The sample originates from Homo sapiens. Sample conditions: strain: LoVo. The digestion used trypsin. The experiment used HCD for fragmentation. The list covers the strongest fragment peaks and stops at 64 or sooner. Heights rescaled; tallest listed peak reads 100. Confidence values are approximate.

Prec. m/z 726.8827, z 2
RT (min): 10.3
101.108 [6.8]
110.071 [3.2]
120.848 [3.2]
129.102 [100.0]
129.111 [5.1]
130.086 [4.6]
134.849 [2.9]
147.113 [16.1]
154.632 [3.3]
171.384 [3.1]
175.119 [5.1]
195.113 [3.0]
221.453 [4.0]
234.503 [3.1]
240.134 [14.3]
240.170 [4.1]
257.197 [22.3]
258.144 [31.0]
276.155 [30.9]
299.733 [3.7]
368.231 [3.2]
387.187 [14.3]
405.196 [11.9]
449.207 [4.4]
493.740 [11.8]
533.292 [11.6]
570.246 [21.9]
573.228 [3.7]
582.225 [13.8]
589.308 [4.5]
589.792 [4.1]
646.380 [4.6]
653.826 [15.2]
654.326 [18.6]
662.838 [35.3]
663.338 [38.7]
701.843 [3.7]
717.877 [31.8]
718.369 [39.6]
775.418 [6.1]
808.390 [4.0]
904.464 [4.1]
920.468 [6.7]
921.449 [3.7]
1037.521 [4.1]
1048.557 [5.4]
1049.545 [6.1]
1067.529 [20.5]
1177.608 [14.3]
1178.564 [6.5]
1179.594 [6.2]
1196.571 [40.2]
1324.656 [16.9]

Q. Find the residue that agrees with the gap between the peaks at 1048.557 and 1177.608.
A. The residue mass of glutamate (E) is 129.043, which matches the gap of 129.051.

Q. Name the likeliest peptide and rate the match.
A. KKEYEELKEEK
Chance of being right: 99%

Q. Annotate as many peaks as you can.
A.
* 129.102 = y1-H2O+
* 1196.571 = y9+
* 718.369 = prec-NH3++
* 663.338 = y10++ isotope
* 662.838 = y10++
* 717.877 = prec-H2O++
* 258.144 = y2-H2O+
* 276.155 = y2+
* 257.197 = b2+
* 1067.529 = y8+
* 654.326 = y10-NH3++
* 1324.656 = y10+
* 147.113 = y1+
* 653.826 = b10++
* 387.187 = y3-H2O+
* 1177.608 = b9+
* 405.196 = y3+
* 533.292 = y4+
* 101.108 = a1+
* 920.468 = b7+
* 1178.564 = y9-H2O+
* 775.418 = y6+
* 1048.557 = b8+
* 130.086 = y1-NH3+
* 646.380 = y5+
* 589.308 = b9++
* 589.792 = y9-H2O++
* 240.170 = b2-NH3+
* 904.464 = y7+
* 368.231 = b3-H2O+

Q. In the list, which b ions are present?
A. b2, b7, b8, b9 and b10.

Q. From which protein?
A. Centromere protein F (CENPF, P49454), residues 606 to 616.

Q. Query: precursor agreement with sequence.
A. m/z (calc) = 726.8827; error = 0.0 ppm.